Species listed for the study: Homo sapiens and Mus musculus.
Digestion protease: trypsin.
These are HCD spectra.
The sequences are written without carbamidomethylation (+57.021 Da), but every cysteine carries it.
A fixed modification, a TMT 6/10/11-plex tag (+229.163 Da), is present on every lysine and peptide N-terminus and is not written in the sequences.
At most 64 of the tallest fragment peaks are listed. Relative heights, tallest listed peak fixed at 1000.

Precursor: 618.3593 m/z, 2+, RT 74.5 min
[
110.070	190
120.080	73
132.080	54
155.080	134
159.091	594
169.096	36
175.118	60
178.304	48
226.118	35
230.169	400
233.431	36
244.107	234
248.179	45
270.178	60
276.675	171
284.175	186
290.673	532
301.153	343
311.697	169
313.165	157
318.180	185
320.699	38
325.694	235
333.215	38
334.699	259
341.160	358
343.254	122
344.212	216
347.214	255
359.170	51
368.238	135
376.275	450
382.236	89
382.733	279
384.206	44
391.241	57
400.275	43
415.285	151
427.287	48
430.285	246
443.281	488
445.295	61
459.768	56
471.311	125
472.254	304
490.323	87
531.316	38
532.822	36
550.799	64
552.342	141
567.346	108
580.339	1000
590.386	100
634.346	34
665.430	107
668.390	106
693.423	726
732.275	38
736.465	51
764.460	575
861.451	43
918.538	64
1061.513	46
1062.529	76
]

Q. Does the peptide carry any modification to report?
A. No, there is none to report.

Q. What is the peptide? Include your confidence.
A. NVHLAPGWL
ID confidence: very strong, 98%
Alternative assignments: none

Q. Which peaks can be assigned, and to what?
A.
110.070: H immonium
155.080: int. PG
159.091: W immonium
169.096: int. AP
226.118: int. APG
230.169: cleaved tag
244.107: int. GW
318.180: y_2
341.160: int. PGW
344.212: b_1
347.214: b_4(2+)
382.733: b_5(2+)
415.285: a_2
443.281: b_2
459.768: b_7(2+)
472.254: y_4
552.342: a_3
580.339: b_3
665.430: a_4
693.423: b_4
736.465: a_5
764.460: b_5
918.538: b_7

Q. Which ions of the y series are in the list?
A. y2 and y4.

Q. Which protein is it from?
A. Cytoplasmic dynein 1 heavy chain 1 (DYNC1H1, Q14204, Homo sapiens), residues 4098 to 4106 (shared; other genes: 1).

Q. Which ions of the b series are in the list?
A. b1, b2, b3, b4, b5 and b7.